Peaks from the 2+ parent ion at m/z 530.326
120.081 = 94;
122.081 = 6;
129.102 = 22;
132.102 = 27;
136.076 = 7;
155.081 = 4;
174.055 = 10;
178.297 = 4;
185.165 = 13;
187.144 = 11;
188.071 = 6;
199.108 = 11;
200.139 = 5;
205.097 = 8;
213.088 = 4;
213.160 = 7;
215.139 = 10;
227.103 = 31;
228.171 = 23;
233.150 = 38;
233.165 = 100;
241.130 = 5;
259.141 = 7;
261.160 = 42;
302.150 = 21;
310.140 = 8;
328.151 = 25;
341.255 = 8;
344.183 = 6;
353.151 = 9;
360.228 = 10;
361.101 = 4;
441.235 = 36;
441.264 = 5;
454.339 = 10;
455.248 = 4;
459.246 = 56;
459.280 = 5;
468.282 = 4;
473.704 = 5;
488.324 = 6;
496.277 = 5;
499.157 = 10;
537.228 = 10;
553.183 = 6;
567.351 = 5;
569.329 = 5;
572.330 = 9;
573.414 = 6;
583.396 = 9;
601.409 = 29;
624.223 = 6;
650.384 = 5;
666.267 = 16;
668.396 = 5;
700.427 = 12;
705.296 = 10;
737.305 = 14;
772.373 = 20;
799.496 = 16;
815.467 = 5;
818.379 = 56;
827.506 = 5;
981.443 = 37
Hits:
1. FLVKIPETL - 99%
Mods: none | Calculated mass: 1058.6376 Da | Matched intensity: 64% | Source protein: Enoyl reductase (ER) domain-containing protein (CELE_ZK829.7, Q23624) | Position in protein: 122-130 | Specificity: one end was not made by the enzyme
Peak assignments: 120.081 is imm. F; 132.102 is y1; 185.165 is internal LV-CO; 199.108 is internal PE-CO; 213.160 is internal LV; 215.139 is y2-H2O; 227.103 is internal PE; 228.171 is internal VK; 233.150 is y2; 233.165 is a2; 261.160 is b2; 310.140 is internal PET-H2O; 328.151 is internal PET; 341.255 is internal LVK; 344.183 is y3-H2O; 360.228 is b3; 441.235 is y4-H2O; 454.339 is internal LVKI; 459.246 is y4; 468.282 is internal KIPE; 488.324 is b4; 572.330 is y5; 573.414 is a5; 583.396 is b5-H2O; 601.409 is b5; 700.427 is y6; 799.496 is y7; 827.506 is b7

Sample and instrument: This sample is of Caenorhabditis elegans origin. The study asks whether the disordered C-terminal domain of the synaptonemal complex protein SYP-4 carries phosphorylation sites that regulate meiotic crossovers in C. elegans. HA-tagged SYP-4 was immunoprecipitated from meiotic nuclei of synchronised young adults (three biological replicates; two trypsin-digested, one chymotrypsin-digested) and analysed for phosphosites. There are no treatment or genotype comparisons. Sample conditions: strain: syp-4::ha(ie29); gfp::cosa-1(meIs8); genotype: HA-tagged SYP-4, GFP-tagged COSA-1; material: meiotic nuclei from germline; time: young adult (48 hours after L1); medium: peptone-enriched nematode growth medium with E. coli OP50; treatment: bait: anti-HA antibody (SYP-4::HA); extract: anti-HA immunoprecipitation, in-gel digestion. Cleavage enzyme: chymotrypsin.